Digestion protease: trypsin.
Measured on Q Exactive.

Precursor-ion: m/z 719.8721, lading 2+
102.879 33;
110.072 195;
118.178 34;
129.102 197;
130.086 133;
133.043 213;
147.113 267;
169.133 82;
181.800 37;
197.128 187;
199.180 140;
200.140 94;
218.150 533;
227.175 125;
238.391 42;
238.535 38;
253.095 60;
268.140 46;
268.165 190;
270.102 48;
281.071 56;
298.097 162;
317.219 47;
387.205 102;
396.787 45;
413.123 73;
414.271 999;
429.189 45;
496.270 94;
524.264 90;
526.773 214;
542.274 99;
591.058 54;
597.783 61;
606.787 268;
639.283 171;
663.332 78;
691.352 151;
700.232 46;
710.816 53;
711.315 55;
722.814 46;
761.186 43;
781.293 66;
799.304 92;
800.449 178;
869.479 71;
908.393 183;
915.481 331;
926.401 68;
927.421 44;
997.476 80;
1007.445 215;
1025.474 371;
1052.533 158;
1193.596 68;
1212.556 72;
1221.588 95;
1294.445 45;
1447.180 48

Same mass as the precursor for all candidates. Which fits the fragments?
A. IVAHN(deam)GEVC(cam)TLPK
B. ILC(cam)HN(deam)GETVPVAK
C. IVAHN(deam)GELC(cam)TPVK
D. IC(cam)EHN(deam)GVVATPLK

The answer is B.

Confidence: 0.99
Labelled peaks:
- 110.072: immonium H
- 129.102: y(1)-18
- 130.086: y(1)-17
- 133.043: immonium C(cam)
- 147.113: y(1)
- 169.133: VP-28 internal
- 197.128: VP internal
- 199.180: a(2)
- 200.140: y(2)-18
- 218.150: y(2)
- 227.175: b(2)
- 253.095: HN(deam) internal
- 268.165: PVA internal
- 270.102: C(cam)H-28 internal
- 298.097: C(cam)H internal
- 317.219: y(3)
- 387.205: b(3)
- 413.123: C(cam)HN(deam) internal
- 414.271: y(4)
- 496.270: a(4)
- 524.264: b(4)
- 526.773: y(10)^2
- 597.783: y(11)-18^2
- 606.787: y(11)^2
- 639.283: b(5)
- 663.332: y(12)^2
- 800.449: y(8)
- 908.393: b(8)-18
- 915.481: y(9)
- 926.401: b(8)
- 997.476: a(9)
- 1025.474: b(9)
- 1052.533: y(10)
- 1193.596: a(11)
- 1212.556: y(11)
- 1221.588: b(11)